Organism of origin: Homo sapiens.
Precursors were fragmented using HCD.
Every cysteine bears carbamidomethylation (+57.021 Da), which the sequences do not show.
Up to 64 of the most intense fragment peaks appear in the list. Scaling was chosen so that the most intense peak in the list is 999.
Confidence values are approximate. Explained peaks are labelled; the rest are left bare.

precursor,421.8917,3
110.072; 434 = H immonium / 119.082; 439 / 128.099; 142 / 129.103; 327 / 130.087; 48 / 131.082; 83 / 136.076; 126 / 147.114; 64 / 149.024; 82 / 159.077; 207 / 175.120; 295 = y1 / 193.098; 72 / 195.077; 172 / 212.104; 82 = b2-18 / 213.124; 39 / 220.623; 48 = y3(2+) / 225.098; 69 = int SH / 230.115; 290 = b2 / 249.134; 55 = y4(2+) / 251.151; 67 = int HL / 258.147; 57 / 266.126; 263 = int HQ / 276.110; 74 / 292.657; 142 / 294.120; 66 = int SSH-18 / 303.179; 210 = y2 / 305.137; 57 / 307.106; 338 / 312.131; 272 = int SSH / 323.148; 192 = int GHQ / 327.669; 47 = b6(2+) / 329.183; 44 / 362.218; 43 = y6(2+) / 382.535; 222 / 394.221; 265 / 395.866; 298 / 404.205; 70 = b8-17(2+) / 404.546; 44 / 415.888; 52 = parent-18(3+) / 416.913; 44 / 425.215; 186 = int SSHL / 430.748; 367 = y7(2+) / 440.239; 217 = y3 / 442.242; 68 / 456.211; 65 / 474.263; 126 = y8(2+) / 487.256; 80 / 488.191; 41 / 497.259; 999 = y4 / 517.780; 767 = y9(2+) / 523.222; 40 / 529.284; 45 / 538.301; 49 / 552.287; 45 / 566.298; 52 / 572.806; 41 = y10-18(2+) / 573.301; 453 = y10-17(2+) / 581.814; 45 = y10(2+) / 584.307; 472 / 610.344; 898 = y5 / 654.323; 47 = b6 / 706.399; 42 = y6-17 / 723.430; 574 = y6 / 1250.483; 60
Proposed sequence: TQSSHLIGHQR
Assignment confidence: confident
Chemical formula: C52H86N20O17
Matched intensity: 62%
Organism: Homo sapiens